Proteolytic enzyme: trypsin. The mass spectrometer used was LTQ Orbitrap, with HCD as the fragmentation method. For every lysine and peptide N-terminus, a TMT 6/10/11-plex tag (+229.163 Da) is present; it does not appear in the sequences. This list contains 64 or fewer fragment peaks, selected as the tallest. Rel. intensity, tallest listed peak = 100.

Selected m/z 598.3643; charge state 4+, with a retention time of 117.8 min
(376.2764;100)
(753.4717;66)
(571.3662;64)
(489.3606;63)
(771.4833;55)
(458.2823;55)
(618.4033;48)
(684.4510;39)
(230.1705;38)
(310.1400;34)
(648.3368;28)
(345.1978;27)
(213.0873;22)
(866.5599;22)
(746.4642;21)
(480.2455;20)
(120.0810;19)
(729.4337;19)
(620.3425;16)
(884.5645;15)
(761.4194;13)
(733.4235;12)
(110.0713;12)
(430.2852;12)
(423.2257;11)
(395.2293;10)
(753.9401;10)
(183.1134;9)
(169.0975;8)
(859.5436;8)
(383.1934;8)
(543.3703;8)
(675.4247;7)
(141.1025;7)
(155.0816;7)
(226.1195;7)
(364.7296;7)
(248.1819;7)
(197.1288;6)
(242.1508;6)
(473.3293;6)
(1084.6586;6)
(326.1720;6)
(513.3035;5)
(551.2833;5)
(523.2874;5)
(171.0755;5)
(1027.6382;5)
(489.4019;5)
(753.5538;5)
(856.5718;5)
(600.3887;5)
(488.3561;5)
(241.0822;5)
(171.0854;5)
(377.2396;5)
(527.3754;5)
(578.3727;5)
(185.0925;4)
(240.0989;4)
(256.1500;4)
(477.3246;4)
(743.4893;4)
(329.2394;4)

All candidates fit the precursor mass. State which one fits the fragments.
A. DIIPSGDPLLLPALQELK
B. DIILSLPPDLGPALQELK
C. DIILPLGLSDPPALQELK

Answer: B, DIILSLPPDLGPALQELK. A count of matched b and y ions gives 9 for A, 14 for B and 10 for C.

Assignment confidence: 99%
Labelled peaks: 376.2764 (y1), 489.3606 (y2), 618.4033 (y3), 746.4642 (y4), 859.5436 (y5), 1027.6382 (y7), 1084.6586 (y8), 753.9401 (y12 2+), 345.1978 (b1), 458.2823 (b2), 571.3662 (b3), 684.4510 (b4), 771.4833 (b5), 884.5645 (b6), 600.3887 (y3-H2O), 729.4337 (y4-NH3), 364.7296 (y4-H2O 2+), 753.4717 (b5-H2O), 866.5599 (b6-H2O), 430.2852 (a2), 543.3703 (a3), 743.4893 (a5), 856.5718 (a6), 141.1025 (internal-PA-CO), 155.0816 (internal-GP), 169.0975 (internal-PA), 185.0925 (internal-PD-CO), 213.0873 (internal-PD), 226.1195 (internal-GPA), 242.1508 (internal-LQ), 310.1400 (internal-PPD), 326.1720 (internal-PDL), 383.1934 (internal-PDLG), 395.2293 (internal-SLPP), 423.2257 (internal-LPPD), 480.2455 (internal-PPDLG), 551.2833 (internal-PDLGPA), 230.1705 (intact tag)